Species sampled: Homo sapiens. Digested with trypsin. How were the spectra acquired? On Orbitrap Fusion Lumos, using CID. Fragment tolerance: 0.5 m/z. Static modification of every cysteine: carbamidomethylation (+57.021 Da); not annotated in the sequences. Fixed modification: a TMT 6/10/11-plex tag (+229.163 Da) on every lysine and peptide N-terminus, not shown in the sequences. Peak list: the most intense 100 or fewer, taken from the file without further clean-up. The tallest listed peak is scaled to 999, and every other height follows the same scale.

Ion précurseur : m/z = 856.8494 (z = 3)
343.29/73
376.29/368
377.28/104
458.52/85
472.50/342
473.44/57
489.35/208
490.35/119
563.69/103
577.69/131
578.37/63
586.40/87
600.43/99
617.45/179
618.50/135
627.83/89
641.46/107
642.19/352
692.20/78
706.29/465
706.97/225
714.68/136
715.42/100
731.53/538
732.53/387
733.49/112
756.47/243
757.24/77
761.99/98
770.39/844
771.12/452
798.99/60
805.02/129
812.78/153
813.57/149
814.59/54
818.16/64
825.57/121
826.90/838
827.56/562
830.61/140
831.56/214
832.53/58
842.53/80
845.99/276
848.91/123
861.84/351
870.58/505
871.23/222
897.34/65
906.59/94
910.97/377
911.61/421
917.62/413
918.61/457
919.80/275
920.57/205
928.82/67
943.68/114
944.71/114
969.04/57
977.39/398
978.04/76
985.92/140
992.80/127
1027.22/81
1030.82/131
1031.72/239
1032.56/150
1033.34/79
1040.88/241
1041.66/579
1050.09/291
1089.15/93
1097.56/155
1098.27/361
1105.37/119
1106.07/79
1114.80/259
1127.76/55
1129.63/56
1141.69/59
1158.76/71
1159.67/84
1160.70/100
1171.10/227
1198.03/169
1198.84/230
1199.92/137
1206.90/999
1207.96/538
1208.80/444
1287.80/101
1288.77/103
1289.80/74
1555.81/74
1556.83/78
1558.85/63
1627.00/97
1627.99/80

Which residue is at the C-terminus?
Lysine, written K.

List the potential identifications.
IENKPLQEQLSVNQIK (0.99)

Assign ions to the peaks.
376.29 is y1 | 489.35 is y2 | 617.45 is y3 | 731.53 is y4 | 830.61 is y5 | 917.62 is y6 | 1030.82 is y7 | 1158.76 is y8 | 1287.80 is y9 | 343.29 is b1 | 586.40 is b3 | 943.68 is b4 | 577.69 is b6++ | 641.46 is b7++ | 706.29 is b8++ | 770.39 is b9++ | 826.90 is b10++ | 1097.56 is b15++ | 600.43 is y3-NH3 | 1141.69 is y8-NH3 | 1031.72 is b14-H2O++ | 472.50 is b2 or b4++ | 1040.88 is b14++ or b5 | 377.28 is y1 isotope | 1288.77 is y9 isotope